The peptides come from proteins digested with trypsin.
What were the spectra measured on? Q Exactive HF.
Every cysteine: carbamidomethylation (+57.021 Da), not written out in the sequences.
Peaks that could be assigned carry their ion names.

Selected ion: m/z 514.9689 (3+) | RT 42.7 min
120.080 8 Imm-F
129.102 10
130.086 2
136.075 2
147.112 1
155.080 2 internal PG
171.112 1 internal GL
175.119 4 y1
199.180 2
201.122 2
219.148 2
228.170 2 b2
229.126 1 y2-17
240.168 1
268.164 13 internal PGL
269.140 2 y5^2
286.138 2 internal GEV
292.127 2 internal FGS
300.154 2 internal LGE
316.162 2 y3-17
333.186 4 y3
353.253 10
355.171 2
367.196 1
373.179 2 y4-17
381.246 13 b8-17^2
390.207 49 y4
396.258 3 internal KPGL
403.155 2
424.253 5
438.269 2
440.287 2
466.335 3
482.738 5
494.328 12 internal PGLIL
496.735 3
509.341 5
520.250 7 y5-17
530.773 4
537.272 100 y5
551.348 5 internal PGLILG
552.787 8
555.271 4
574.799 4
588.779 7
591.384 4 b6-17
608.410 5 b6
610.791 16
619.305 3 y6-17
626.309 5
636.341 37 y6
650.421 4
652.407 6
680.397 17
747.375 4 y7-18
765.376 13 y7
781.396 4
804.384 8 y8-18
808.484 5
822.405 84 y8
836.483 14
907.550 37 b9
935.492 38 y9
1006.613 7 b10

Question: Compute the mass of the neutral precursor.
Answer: The m/z less the proton mass (1.00728), all multiplied by 3, is 1541.885 Da.

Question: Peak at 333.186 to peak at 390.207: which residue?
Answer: The step is 57.021; glycine (G) has residue mass 57.021 and matches it.

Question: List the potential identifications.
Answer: VKPGLILGEVFGSAR
Confidence: very strong

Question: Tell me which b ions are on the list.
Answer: b2, b6, b9 and b10.